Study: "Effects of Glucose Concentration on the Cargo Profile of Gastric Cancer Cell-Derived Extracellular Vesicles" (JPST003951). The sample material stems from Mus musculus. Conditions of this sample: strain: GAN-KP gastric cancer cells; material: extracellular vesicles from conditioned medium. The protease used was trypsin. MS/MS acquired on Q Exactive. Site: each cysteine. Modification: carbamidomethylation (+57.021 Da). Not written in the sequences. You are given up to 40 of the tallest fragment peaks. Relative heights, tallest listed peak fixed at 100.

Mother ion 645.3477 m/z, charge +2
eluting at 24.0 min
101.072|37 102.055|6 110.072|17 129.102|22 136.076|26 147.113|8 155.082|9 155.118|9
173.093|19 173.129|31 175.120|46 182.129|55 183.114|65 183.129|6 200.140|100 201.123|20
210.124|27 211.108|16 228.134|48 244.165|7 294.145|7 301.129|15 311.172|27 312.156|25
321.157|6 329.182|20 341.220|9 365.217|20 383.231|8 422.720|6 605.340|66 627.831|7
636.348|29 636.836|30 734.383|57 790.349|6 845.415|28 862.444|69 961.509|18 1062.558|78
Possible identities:
#1 QVTVQEGPLYR | 99%
PTMs: none
Calculated monoisotopic mass: 1288.6776 Da
Mass error: +2.6 ppm
Bond coverage: 6 of 10
Protein: Immunoglobulin superfamily member 3 (Igsf3, Q6ZQA6)
Residues: 22-32
Observed mass: 1288.681 Da
Order not shown by the fragments: Q1-V2, G7-Y10
Fragment ions:
101.072|37[a1] 102.055|6[Imm-E] 110.072|17[?] 129.102|22[?] 136.076|26[Imm-Y] 147.113|8[?] 155.082|9[int(GP)] 155.118|9[?]
173.093|19[?] 173.129|31[int(VT-CO)] 175.120|46[y1] 182.129|55[?] 183.114|65[int(VT-H2O)] 183.129|6[?] 200.140|100[a2] 201.123|20[int(VT)]
210.124|27[b2-H2O] 211.108|16[b2-NH3] 228.134|48[b2] 244.165|7[?] 294.145|7[?] 301.129|15[?] 311.172|27[b3-H2O] 312.156|25[b3-NH3]
321.157|6[y2-NH3] 329.182|20[b3] 341.220|9[?] 365.217|20[?] 383.231|8[?] 422.720|6[y7-H2O++] 605.340|66[y5] 627.831|7[?]
636.348|29[?] 636.836|30[prec-NH3++] 734.383|57[y6] 790.349|6[?] 845.415|28[y7-NH3] 862.444|69[y7] 961.509|18[y8] 1062.558|78[y9]